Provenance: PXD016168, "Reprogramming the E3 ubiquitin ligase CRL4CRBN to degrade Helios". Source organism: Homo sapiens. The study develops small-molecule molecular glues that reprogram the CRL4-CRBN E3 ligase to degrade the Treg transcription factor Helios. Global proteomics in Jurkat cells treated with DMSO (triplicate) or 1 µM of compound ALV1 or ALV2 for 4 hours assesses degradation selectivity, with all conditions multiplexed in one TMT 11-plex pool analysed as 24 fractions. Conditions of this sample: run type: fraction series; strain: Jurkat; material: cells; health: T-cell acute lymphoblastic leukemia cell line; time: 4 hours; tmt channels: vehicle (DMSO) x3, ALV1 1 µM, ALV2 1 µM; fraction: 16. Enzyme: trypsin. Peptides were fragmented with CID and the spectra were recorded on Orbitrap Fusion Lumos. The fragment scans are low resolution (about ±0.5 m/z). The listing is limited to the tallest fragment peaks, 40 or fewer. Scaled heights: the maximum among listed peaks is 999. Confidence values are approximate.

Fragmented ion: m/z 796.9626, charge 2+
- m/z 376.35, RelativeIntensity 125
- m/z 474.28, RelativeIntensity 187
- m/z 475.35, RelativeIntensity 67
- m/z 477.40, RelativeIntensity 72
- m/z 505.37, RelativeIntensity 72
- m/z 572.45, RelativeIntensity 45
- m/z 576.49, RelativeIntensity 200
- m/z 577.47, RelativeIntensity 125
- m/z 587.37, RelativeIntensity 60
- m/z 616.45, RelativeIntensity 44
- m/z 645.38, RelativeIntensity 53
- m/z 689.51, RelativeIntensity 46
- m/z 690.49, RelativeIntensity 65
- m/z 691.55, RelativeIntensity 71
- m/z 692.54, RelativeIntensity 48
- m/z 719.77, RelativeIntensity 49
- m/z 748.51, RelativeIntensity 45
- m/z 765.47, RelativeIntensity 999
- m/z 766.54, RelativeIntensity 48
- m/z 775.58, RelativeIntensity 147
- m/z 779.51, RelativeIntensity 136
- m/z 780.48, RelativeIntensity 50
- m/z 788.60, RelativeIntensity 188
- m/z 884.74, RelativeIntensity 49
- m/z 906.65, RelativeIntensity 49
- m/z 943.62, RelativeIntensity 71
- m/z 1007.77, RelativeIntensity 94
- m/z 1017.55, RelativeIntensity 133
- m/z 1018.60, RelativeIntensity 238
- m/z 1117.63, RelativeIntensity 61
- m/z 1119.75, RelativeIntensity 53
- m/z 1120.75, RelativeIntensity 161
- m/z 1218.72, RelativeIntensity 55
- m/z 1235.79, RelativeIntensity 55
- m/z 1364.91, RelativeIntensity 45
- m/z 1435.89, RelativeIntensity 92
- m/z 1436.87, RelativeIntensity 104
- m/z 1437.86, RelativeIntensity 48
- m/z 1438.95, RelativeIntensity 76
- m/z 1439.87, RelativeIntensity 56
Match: [+229.1629]-Q[+0.9840]DLTTLDVTK[+229.1629] (probable, 85%); something unlisted (outside chance, 15%)
Precursor error: +2.0 ppm | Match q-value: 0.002 | Precursor neutral mass: 1591.911 Da | Residues whose order the peaks leave open: Q1-D2, T4-L6
Explained peaks: y1 376.35, b2 474.28, b2 isotope 475.35, y2 477.40, y3 576.49, b3 587.37, y4 691.55, b7 1017.55, y8 1119.75